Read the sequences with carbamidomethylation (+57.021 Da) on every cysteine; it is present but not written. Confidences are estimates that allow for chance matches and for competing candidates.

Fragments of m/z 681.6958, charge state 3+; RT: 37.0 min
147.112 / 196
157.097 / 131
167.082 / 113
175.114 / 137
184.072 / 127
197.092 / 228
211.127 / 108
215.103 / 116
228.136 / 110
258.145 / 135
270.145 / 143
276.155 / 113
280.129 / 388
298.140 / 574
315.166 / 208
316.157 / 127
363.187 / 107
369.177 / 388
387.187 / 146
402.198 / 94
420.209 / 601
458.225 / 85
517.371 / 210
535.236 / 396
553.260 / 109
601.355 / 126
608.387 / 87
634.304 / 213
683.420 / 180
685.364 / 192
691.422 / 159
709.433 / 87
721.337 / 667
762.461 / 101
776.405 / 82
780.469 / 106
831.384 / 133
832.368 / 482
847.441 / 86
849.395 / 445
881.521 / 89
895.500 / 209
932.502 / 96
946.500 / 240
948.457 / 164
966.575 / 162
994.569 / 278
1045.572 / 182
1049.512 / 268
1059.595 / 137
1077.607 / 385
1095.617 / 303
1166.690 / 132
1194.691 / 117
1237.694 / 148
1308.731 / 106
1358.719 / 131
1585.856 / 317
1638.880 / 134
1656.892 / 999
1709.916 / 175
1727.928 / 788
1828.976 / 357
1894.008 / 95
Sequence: [Acetyl]-ATTAAARPLVTVQSVDGSEK
Reliability: very strong
Modifications: acetylation on the N-terminus
Monoisotopic mass: 2042.0644 Da
Precursor mass error: +0.6 ppm
Intensity explained: 74%
From protein: Large ribosomal subunit protein uL4 C-terminal domain-containing protein (LOC112276035, A9RHY0)
Protein positions: 2-21
Precursor neutral mass: 2042.066 Da
Marked peaks: {"y16": 1656.892, "y17": 1727.928, "y7": 721.337, "y4": 420.209, "b3-H2O": 298.140, "y8-NH3": 832.368, "y8": 849.395, "y5": 535.236, "b4-H2O": 369.177, "b11-H2O": 1077.607, "y18": 1828.976, "y15": 1585.856, "b11": 1095.617, "b10": 994.569, "y10": 1049.512, "b2-H2O": 197.092, "y6": 634.304, "b9": 895.500, "int(VQS)": 315.166, "y1": 147.112, "b7": 685.364, "y17-H2O": 1709.916, "y9": 948.457, "a10": 966.575, "b4": 387.187, "y2-H2O": 258.145, "y16-H2O": 1638.880, "y8-H2O": 831.384, "a12": 1166.690, "y13": 1358.719, "b12": 1194.691, "b2": 215.103, "y2": 276.155, "int(VQ)": 228.136, "y3": 363.187, "y4-H2O": 402.198, "b5": 458.225}

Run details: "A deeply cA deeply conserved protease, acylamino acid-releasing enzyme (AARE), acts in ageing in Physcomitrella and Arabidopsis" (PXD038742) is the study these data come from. Protonema extracts; anti-GFP (GFP-Trap) immunoprecipitation of Citrine-tagged AARE; SDS-PAGE band excision or on-bead trypsin digestion, C18 StageTips; nanoLC-MS/MS on Orbitrap Q Exactive Plus; Mascot and MaxQuant label-free quantification. The sample: organism: Physcomitrella patens. Peptides were generated by digestion with trypsin.